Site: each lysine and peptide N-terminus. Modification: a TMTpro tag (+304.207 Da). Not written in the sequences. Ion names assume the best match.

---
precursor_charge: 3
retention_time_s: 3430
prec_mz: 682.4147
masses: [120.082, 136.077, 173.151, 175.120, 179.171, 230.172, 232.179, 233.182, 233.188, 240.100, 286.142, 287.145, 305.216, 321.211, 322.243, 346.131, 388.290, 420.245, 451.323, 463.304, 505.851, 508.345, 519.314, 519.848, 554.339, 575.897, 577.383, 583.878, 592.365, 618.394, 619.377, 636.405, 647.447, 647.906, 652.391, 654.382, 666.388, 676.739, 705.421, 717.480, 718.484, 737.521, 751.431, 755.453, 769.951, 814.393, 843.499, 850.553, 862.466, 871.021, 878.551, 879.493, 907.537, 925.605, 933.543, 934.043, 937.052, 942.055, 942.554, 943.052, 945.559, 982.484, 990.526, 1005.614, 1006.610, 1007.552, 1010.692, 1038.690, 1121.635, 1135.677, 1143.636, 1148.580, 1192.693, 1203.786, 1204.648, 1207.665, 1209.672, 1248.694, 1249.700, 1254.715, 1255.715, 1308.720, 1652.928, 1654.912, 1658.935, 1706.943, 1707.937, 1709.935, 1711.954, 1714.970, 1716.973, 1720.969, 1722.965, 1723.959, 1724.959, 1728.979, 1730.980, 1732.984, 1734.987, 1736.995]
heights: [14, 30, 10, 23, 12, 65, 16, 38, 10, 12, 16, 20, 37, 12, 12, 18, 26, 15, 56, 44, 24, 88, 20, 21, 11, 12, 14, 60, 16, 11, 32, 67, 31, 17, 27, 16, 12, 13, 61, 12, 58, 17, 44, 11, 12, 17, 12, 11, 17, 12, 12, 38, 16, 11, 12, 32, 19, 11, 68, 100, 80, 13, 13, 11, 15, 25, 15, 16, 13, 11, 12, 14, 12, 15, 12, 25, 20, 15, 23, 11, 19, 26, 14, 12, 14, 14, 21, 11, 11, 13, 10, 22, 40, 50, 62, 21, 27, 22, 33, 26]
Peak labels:
- y1, 451.323
- y2, 508.345
- y3, 636.405
- y4, 751.431
- y5, 879.493
- y6, 1007.552
- y8, 1207.665
- y9, 1308.720
- b1, 737.521
- b3, 925.605
- b3++, 463.304
- b4, 1038.690
- b4++, 519.848
- b5++, 583.878
- b6++, 647.906
- b7++, 705.421
- y3-H2O, 618.394
- y3-NH3, 619.377
- y5-NH3, 862.466
- y6-NH3, 990.526
- a4, 1010.692
- p-NH3+++, 676.739
- cleaved tag, 305.216
Match: KTSLQQDQGK
Match confidence: confident
Alternatives: -
Modifications: only the fixed ones | Chemical formula: C70[13C]21H156N18[15N]6O27 | Theoretical neutral mass: 2044.2098 Da | Matched intensity: 31% | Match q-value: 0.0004 | Source protein: E3 ubiquitin-protein ligase MYCBP2 (Mycbp2, Q7TPH6) | Taxon: Mus musculus

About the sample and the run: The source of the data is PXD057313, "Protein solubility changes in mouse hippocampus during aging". The sample was taken from Mus musculus. Recorded for this sample: run type: fraction series; material: hippocampus; fraction: 7. The sample was digested using trypsin. Instrument: Orbitrap Exploris 480; fragmentation: HCD.